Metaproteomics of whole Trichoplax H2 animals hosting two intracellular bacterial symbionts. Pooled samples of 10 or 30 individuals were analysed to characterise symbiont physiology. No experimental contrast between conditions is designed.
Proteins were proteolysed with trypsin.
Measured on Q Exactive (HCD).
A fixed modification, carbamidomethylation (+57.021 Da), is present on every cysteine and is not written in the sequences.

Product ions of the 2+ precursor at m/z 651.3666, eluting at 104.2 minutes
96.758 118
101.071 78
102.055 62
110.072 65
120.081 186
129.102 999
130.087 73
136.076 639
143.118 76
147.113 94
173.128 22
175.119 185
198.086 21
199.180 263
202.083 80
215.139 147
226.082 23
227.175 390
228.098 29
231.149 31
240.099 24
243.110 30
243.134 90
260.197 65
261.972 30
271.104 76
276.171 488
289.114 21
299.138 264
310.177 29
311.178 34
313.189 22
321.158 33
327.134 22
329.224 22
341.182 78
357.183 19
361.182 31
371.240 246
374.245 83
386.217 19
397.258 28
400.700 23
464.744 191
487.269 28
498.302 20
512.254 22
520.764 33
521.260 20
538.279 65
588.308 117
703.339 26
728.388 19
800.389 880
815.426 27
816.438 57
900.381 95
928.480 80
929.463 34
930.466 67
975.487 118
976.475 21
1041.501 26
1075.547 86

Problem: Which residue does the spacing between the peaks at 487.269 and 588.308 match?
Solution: Between the peaks lies a gap of 101.039, matching threonine (T), for which the residue mass is 101.048.

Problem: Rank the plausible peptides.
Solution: LLFKPDTTPNR
Conf.: secure, 99%

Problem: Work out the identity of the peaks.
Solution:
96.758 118 ?
101.071 78 ?
102.055 62 ?
110.072 65 ?
120.081 186 Imm-F
129.102 999 ?
130.087 73 ?
136.076 639 ?
143.118 76 ?
147.113 94 ?
173.128 22 ?
175.119 185 y1
198.086 21 ?
199.180 263 a2
202.083 80 ?
215.139 147 ?
226.082 23 ?
227.175 390 b2
228.098 29 ?
231.149 31 ?
240.099 24 ?
243.110 30 ?
243.134 90 ?
260.197 65 ?
261.972 30 ?
271.104 76 ?
276.171 488 ?
289.114 21 ?
299.138 264 ?
310.177 29 ?
311.178 34 ?
313.189 22 ?
321.158 33 ?
327.134 22 ?
329.224 22 ?
341.182 78 internal KPD
357.183 19 ?
361.182 31 ?
371.240 246 ?
374.245 83 b3
386.217 19 y3
397.258 28 ?
400.700 23 y7++
464.744 191 y8++
487.269 28 y4
498.302 20 ?
512.254 22 ?
520.764 33 ?
521.260 20 ?
538.279 65 y9++
588.308 117 y5
703.339 26 y6
728.388 19 ?
800.389 880 y7
815.426 27 ?
816.438 57 ?
900.381 95 ?
928.480 80 y8
929.463 34 ?
930.466 67 ?
975.487 118 ?
976.475 21 ?
1041.501 26 ?
1075.547 86 y9

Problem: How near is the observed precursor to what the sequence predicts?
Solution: Against the calculated m/z of 651.3642, the error is +3.6 ppm.

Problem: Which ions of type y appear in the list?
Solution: y1, y3, y4, y5, y6, y7, y8 and y9.

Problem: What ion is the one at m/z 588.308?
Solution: m/z 588.308 = y5; the last 5 residues (TTPNR), charge 1+.

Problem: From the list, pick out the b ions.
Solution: b2 and b3.